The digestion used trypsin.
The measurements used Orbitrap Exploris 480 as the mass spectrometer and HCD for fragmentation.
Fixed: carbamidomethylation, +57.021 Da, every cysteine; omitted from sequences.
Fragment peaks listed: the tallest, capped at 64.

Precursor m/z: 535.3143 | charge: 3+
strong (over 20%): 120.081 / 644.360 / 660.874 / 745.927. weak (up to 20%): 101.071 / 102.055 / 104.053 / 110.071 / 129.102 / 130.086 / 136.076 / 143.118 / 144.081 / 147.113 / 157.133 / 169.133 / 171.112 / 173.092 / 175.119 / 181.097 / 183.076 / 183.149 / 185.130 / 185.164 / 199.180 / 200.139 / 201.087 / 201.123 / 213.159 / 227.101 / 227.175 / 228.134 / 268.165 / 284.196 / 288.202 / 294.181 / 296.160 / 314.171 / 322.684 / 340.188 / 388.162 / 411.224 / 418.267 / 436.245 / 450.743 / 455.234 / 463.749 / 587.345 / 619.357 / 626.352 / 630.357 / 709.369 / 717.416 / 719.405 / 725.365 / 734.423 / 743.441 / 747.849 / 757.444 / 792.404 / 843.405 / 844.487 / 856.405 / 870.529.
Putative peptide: LGLFANIRPVQTFK
Estimated confidence: 0.99
PTMs: none | Molecular formula: C76H122N20O18 | Monoisotopic mass: 1602.9246 Da | Precursor error: -2.2 ppm | Explained intensity: 32% | Bonds covered: 7 of 13 | Measured neutral mass: 1602.921 Da
Ions assigned: imm(Q) at 101.07, imm(F) at 120.08, y1-H2O at 129.10, y1-NH3 at 130.09, a2 at 143.12, y1 at 147.11, b2 at 171.11, b3 at 284.20, y2 at 294.18, y10++ at 587.35, y11++ at 660.87, y12++ at 717.42, y6 at 719.41, y13++ at 745.93